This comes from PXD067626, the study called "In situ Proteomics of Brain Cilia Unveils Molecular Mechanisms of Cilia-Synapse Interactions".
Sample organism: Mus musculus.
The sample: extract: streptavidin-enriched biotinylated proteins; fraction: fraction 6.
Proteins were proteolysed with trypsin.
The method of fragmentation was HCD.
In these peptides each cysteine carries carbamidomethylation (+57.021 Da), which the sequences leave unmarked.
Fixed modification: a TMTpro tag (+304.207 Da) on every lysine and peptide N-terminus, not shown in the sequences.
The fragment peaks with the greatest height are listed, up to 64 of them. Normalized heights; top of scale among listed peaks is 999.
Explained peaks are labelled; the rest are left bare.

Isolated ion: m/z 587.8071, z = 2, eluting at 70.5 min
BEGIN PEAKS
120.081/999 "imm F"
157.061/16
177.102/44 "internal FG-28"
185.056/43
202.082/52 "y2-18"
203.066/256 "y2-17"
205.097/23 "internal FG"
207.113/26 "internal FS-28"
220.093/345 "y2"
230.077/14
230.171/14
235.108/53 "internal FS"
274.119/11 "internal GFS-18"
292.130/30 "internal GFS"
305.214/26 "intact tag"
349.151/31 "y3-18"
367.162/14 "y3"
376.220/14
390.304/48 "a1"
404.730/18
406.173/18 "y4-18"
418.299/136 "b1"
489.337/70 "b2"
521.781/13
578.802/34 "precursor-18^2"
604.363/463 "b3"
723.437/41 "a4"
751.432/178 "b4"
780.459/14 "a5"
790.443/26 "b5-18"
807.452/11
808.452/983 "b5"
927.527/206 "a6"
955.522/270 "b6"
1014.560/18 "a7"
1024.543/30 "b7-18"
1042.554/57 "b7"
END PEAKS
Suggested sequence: IADFGFSN
ID confidence: very high, 99%
Calculated monoisotopic mass: 1173.5991 Da
Matched intensity: 97%
Bond coverage: 7 of 7
Termini: one end was not made by the enzyme